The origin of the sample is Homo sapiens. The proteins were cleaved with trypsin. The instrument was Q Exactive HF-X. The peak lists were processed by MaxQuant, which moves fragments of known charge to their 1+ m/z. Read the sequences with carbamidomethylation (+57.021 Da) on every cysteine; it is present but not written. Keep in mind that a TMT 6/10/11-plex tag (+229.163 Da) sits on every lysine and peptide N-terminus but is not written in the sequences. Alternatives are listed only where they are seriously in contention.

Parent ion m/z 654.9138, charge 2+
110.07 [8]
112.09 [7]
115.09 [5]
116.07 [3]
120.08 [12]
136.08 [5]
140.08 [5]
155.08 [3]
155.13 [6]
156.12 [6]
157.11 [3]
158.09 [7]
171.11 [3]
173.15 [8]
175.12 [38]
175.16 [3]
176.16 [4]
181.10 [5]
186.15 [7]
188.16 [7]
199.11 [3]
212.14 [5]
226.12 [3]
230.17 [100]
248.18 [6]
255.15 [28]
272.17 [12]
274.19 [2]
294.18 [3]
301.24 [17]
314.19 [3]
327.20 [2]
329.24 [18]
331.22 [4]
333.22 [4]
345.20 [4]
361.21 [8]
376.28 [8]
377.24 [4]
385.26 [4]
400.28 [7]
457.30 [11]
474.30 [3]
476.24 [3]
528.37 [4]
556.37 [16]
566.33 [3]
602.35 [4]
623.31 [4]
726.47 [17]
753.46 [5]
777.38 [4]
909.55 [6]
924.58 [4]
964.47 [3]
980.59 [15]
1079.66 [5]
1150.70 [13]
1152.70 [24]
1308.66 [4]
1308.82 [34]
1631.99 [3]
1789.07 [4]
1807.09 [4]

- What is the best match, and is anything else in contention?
  VAGVVAPTLPR [0.99]

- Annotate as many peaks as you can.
  cleaved tag	230.17
y1	175.12
precursor	1308.82
y2-NH3	255.15
b1	329.24
b6	726.47
a1	301.24
b4	556.37
y10	980.59
y2	272.17
b3	457.30
imm. R-NH3	112.09
b2	400.28
y1-NH3	158.09
y9	909.55
y7	753.46
a4	528.37
b8	924.58
y7++	377.24
y3	385.26
y1-H2O	157.11
y5-NH3	566.33
internal-AGVV	327.20

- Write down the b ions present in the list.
  b1, b2, b3, b4, b6 and b8.

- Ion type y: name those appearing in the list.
  y1, y2, y3, y7, y9 and y10.

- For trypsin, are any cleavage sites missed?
  Missed cleavages: none.

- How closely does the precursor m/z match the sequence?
  Taking 654.9137 as the calculated m/z, the error equals +0.2 ppm.